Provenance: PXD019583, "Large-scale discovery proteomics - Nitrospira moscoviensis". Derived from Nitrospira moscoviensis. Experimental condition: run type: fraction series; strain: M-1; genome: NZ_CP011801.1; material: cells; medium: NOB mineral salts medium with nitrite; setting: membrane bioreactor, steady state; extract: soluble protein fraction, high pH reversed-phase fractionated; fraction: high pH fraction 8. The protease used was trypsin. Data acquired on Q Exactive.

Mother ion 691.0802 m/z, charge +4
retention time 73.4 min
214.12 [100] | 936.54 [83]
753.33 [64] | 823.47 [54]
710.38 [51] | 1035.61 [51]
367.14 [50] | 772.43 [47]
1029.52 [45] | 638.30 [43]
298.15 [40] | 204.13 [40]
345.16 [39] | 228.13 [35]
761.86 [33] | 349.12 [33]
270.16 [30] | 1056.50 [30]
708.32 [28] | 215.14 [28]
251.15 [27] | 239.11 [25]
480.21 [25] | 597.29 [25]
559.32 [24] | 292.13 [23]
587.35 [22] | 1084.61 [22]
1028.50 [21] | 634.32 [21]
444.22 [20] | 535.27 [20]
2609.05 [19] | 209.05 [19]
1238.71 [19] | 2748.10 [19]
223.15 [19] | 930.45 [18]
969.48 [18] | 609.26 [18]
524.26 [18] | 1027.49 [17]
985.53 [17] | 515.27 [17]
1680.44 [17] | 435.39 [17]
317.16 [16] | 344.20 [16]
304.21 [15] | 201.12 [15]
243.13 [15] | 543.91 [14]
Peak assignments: 524.26: y3 +WYR, 638.30: y4 +N, 753.33: y5 +D, 535.27: y13^3, 1027.49: y16^2 +WYT, 367.14: b3 +NDH, 480.21: b4 +I, 609.26: b5 +E, 708.32: b6 +V, 761.86: b12^2, 349.12: b3-H2O
Proposed sequence: NDHIEVWYTHLNLASSKDNWYR (0.90)
Elemental formula: C125H177N35O37; Intensity explained: 23%; Stretches of unproven order: N1-H3, W7-T9, H10-N12, L13-K17, W20-R22